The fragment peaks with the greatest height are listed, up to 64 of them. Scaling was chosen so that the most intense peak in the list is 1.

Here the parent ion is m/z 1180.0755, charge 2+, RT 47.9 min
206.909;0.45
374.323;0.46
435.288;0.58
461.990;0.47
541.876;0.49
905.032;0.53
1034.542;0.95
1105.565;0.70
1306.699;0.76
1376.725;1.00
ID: VDDEGPQEIASLAGTLNTMLER
Confidence: 60%
Lower-ranked matches: something unlisted [40%]
Peak annotations: y9 = 1034.542, y10 = 1105.565, y13 = 1376.725

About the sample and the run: organism=Ferrimicrobium acidiphilum DSM 19497. Sample details: strain: DSM 19497; material: cells. For digestion, trypsin was used. MS/MS on Orbitrap Fusion, fragmentation by HCD.